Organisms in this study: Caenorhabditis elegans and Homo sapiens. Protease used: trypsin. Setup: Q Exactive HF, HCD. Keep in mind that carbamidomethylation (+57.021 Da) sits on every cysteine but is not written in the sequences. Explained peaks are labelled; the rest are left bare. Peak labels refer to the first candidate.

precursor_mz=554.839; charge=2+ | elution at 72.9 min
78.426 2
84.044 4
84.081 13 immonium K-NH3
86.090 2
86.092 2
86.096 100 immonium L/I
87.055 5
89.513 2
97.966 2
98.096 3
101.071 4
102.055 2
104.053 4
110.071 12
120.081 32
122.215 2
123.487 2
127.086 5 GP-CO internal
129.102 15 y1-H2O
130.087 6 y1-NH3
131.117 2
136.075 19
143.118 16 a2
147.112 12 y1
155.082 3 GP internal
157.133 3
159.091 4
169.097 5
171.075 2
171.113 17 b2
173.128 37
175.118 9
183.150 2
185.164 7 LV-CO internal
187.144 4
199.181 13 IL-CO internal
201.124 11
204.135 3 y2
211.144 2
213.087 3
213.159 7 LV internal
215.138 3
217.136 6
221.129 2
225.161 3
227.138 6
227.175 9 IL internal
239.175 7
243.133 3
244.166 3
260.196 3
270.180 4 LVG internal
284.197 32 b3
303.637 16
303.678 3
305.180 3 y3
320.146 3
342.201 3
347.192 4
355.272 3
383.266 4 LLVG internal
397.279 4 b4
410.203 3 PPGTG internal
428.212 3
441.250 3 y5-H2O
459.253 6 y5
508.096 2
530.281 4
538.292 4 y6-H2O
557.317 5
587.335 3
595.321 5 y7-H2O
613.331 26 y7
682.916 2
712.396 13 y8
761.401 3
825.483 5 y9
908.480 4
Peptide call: GILLVGPPGTGK
Assignment confidence: 99%
Mods: none | Elemental formula: C51H89N13O14 | Backbone bonds with an ion: 8 of 11 | From protein: ATP-dependent zinc metalloprotease YME1L1 (YME1L1, Q96TA2) | Position in protein: 374-385 | Species: Homo sapiens | Measured neutral mass: 1107.663 Da